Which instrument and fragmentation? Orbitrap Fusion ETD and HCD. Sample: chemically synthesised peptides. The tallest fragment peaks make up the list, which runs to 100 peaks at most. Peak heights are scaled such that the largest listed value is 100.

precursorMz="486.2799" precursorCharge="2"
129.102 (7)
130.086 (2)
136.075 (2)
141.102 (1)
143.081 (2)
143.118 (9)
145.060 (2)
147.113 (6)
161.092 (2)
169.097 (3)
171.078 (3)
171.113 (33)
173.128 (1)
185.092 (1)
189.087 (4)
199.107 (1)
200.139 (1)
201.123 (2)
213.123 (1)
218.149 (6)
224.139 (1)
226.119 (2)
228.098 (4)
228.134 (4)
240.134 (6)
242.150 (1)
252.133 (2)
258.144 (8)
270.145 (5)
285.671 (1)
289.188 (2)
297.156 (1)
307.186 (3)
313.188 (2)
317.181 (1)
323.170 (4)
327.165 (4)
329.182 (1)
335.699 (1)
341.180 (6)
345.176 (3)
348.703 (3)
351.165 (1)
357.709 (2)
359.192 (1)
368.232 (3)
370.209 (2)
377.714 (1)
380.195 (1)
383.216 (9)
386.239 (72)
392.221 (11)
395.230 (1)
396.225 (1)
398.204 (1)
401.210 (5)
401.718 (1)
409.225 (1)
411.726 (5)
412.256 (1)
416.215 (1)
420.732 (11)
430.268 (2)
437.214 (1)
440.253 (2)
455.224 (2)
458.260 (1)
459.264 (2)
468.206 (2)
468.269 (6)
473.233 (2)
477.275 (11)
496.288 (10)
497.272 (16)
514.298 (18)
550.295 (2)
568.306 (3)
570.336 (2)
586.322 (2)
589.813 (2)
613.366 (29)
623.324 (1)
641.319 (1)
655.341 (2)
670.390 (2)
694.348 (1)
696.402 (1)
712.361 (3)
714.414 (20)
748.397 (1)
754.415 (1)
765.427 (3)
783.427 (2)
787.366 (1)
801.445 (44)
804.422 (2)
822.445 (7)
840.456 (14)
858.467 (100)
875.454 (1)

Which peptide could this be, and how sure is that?
IGSTVQPAAK
Estimated confidence: high, 99%

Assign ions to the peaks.
858.467 y9 | 386.239 y4 | 801.445 y8 | 171.113 b2 | 613.366 y6 | 714.414 y7 | 514.298 y5 | 497.272 y5-NH3 | 840.456 y9-H2O | 420.732 y9-H2O++ | 477.275 p-H2O++ | 392.221 y8-H2O++ | 143.118 a2 | 258.144 b3 | 129.102 y1-H2O | 218.149 y2 | 147.113 y1 | 240.134 b3-H2O | 341.180 b4-H2O | 189.087 ST internal | 228.134 VQ internal | 345.176 GSTV internal | 307.186 y6++ | 169.097 PA internal | 568.306 b6-H2O | 368.232 y4-H2O | 171.078 ST-H2O internal | 348.703 y7-H2O++ | 143.081 AA internal | 161.092 ST-CO internal | 130.086 y1-NH3 | 289.188 y3 | 440.253 b5-H2O | 145.060 GS internal | 357.709 y7++ | 226.119 QP internal | 586.322 b6 | 201.123 y2-NH3 | 430.268 a5 | 783.427 y8-H2O | 416.215 STVQ internal | 329.182 TVQ internal | 696.402 y7-H2O | 359.192 b4 | 141.102 PA-CO internal | 200.139 y2-H2O | 297.156 QPA internal | 396.225 VQPA internal | 754.415 b8 | 458.260 b5

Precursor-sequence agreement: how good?
Error +0.5 ppm vs. calculated m/z 486.2796.

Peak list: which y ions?
y1, y2, y3, y4, y5, y6, y7, y8 and y9.